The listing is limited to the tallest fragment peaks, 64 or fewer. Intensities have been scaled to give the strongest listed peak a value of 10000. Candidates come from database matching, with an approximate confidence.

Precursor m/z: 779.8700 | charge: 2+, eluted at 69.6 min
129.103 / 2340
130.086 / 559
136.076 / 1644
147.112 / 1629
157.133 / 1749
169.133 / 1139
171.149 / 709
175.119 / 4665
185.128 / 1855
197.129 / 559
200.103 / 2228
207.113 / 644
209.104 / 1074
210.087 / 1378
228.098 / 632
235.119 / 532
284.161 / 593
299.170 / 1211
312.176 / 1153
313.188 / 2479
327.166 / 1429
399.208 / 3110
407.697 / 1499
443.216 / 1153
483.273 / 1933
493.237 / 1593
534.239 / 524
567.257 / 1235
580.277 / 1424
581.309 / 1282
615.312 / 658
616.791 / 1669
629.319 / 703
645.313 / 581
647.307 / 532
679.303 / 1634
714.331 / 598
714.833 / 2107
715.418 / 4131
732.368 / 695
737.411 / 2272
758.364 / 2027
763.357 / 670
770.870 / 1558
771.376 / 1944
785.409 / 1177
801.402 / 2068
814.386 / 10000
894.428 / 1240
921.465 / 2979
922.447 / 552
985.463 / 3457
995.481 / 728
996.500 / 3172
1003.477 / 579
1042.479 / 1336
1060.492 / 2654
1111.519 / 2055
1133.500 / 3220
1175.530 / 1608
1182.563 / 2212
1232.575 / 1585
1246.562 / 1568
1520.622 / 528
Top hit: (carb)-SPVVGFDPHHHMR [high]
Precursor mass error: -0.3 ppm
Intensity explained: 35%
Bonds covered: 7 of 12
Protein match: Transducin-like enhancer protein 4 (TLE4, Q04727)
Location: 419-431
Protein's organism: Homo sapiens
Fragment matches:
129.103 / 2340 = unknown
130.086 / 559 = unknown
136.076 / 1644 = unknown
147.112 / 1629 = unknown
157.133 / 1749 = unknown
169.133 / 1139 = unknown
171.149 / 709 = unknown
175.119 / 4665 = y1
185.128 / 1855 = unknown
197.129 / 559 = unknown
200.103 / 2228 = a2
207.113 / 644 = unknown
209.104 / 1074 = unknown
210.087 / 1378 = b2-H2O
228.098 / 632 = b2
235.119 / 532 = unknown
284.161 / 593 = unknown
299.170 / 1211 = a3
312.176 / 1153 = unknown
313.188 / 2479 = unknown
327.166 / 1429 = b3
399.208 / 3110 = unknown
407.697 / 1499 = y6(2+)
443.216 / 1153 = y3
483.273 / 1933 = unknown
493.237 / 1593 = unknown
534.239 / 524 = unknown
567.257 / 1235 = y9(2+)
580.277 / 1424 = y4
581.309 / 1282 = unknown
615.312 / 658 = PVVGFD internal
616.791 / 1669 = y10(2+)
629.319 / 703 = unknown
645.313 / 581 = unknown
647.307 / 532 = unknown
679.303 / 1634 = unknown
714.331 / 598 = unknown
714.833 / 2107 = unknown
715.418 / 4131 = unknown
732.368 / 695 = unknown
737.411 / 2272 = unknown
758.364 / 2027 = unknown
763.357 / 670 = unknown
770.870 / 1558 = precursor-H2O(2+)
771.376 / 1944 = precursor-H2O(2+) M+1
785.409 / 1177 = unknown
801.402 / 2068 = unknown
814.386 / 10000 = y6
894.428 / 1240 = unknown
921.465 / 2979 = unknown
922.447 / 552 = unknown
985.463 / 3457 = unknown
995.481 / 728 = unknown
996.500 / 3172 = unknown
1003.477 / 579 = unknown
1042.479 / 1336 = unknown
1060.492 / 2654 = unknown
1111.519 / 2055 = unknown
1133.500 / 3220 = y9
1175.530 / 1608 = unknown
1182.563 / 2212 = unknown
1232.575 / 1585 = y10
1246.562 / 1568 = unknown
1520.622 / 528 = unknown

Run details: The specimen is from Homo sapiens. Sample details: run type: fraction series; strain: HEK293; material: cells; dose: 250 µg peptide; fraction: 06. Digestion enzyme: trypsin. These are HCD spectra.